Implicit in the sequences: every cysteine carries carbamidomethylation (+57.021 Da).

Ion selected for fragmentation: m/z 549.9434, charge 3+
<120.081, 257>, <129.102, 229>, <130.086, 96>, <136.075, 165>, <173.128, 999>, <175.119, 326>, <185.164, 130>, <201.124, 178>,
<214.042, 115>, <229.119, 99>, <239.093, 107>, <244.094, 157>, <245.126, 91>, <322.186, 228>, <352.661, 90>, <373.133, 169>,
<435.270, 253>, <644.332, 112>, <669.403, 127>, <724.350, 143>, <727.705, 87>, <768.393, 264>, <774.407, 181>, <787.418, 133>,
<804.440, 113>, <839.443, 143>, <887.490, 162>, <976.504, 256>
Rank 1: TVDQEVHAAFVEFR
How sure: fairly high, 90%
Modifications: none
Molecular formula: C74H110N20O23
Mass error: +1.9 ppm
Explained intensity: 60%
Backbone bonds with an ion: 6 of 13
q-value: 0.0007
Species: Aspergillus brasiliensis
Measured neutral mass: 1646.808 Da
Assigned peaks: immonium F = 120.081, a(2)+ = 173.128, y(1)+ = 175.119, b(2)+ = 201.124, int EV = 229.119, int DQ = 244.094, y(2)+ = 322.186, int DQE = 373.133, y(12)++ = 724.350, y(6)+ = 768.393, y(7)+ = 839.443, y(8)+ = 976.504

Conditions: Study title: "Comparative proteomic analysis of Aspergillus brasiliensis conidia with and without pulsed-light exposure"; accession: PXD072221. Sampled organism(s): Aspergillus brasiliensis CBS 101740. Conditions of this sample: strain: CBS 101740; material: conidia; treatment: untreated control; dose: 0 J/cm2. The peptides result from digestion with trypsin. The peptides were measured on Q Exactive HF.